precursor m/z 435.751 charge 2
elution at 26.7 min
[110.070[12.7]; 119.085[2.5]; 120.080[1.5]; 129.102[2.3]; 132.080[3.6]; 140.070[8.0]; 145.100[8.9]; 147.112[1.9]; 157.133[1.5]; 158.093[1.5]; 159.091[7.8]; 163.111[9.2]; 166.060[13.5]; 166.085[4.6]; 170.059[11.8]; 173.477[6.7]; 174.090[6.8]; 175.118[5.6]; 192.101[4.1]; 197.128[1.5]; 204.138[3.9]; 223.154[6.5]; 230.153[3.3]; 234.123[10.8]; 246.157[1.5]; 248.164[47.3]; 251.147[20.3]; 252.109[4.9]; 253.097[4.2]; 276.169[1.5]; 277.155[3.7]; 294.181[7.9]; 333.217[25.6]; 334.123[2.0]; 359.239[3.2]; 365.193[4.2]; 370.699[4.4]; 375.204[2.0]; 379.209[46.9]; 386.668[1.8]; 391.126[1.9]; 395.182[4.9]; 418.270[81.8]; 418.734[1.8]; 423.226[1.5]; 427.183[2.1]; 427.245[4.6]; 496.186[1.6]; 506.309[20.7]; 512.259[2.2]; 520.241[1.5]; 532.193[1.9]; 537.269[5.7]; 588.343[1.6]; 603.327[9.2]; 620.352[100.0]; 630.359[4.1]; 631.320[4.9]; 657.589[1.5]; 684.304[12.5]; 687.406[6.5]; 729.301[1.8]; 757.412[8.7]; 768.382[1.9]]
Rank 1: IHNFLAR
How sure: near certain, 99%
Elemental formula: C40H63N13O9
Matched intensity: 43%
Cleavages seen: 6 of 6
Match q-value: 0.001
Protein: Dihydroorotate dehydrogenase (quinone), mitochondrial (ura3, B6JXQ5)
Position in protein: 189-195
What each peak is:
- imm. H, 110.070
- imm. F, 120.080
- y1-NH3, 158.093
- y1, 175.118
- a2, 223.154
- y2, 246.157
- b2, 251.147
- internal HN, 252.109
- y3, 359.239
- b3, 365.193
- y6-NH3²⁺, 370.699
- internal NFL, 375.204
- y6²⁺, 379.209
- p-NH3²⁺, 427.245
- y4, 506.309
- b4, 512.259
- y5-NH3, 603.327
- y5, 620.352
- y6, 757.412

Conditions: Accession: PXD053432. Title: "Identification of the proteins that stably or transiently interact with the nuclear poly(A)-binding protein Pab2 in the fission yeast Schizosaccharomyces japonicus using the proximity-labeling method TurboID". The sample originates from Schizosaccharomyces japonicus. Sample details: material: vegetative cells; genotype: parental strain (untagged); treatment: no bait (parental control); extract: streptavidin enrichment of biotinylated proteins. Protein cleavage by trypsin. Instrument: Orbitrap Fusion, HCD.